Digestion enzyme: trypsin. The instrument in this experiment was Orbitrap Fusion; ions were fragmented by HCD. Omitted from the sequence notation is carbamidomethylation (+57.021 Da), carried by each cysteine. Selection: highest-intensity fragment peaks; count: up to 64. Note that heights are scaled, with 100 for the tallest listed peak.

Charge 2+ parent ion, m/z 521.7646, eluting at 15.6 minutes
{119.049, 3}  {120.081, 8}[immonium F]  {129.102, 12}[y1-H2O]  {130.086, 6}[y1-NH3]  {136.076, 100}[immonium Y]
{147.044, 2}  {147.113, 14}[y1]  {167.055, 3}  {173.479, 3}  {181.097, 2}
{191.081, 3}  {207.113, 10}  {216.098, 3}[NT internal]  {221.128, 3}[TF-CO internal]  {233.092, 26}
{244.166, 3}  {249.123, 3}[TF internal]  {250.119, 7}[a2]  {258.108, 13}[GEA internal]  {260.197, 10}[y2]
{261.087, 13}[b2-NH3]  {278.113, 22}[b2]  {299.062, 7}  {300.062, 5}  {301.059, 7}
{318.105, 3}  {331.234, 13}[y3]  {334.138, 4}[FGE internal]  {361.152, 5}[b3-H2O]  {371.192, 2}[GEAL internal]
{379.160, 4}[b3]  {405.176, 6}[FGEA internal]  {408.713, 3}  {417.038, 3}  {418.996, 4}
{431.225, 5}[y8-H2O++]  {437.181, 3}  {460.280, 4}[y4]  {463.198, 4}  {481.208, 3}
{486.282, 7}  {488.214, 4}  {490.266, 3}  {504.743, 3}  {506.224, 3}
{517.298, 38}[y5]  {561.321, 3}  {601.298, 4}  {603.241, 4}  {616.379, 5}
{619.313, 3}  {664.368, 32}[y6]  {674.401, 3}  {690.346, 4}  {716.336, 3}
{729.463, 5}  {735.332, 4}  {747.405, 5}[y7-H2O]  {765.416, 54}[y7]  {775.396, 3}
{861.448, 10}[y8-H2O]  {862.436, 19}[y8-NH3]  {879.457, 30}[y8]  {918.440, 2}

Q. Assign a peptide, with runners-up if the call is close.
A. YNTFGEALK (prob. 0.99)